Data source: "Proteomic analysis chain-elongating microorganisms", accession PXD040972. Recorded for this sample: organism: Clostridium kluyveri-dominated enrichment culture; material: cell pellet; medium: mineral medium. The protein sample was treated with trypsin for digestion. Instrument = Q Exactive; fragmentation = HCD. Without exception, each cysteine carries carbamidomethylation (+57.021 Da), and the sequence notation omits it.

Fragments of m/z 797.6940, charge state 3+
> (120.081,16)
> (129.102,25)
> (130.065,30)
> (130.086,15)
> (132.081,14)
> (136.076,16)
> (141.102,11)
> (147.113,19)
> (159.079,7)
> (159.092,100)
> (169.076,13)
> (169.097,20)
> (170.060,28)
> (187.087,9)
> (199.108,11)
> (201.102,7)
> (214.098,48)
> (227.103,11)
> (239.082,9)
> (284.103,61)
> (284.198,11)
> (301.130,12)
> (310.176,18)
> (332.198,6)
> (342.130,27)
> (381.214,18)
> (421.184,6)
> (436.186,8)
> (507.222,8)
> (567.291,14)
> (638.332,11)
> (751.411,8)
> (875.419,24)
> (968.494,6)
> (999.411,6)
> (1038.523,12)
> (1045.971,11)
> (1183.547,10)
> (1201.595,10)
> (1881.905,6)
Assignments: {"y1": 147.113, "y2": 310.176, "y3": 381.214, "y4": 567.291, "y5": 638.332, "y6": 751.411, "y9": 1038.523, "y10": 1201.595, "y15++": 875.419, "y18++": 1045.971, "b2": 301.130, "y1-H2O": 129.102, "y1-NH3": 130.086, "b2-NH3": 284.103, "PE-CO internal": 199.108, "PE internal": 227.103, "PED internal": 342.130, "PGEH internal": 421.184, "imm. Y": 136.076, "imm. W": 159.092}
Putative IDs:
* WNPEDPGEHQYATDIAWAYK - secure
PTMs: none; Formula: C110H147N27O34; Theoretical neutral mass: 2390.0604 Da; Share of listed intensity explained: 61%; Bonds covered: 10 of 19; Precursor neutral mass: 2390.060 Da; Stretches of unproven order: W1-N2, P3-D5, P6-Q10, A12-D14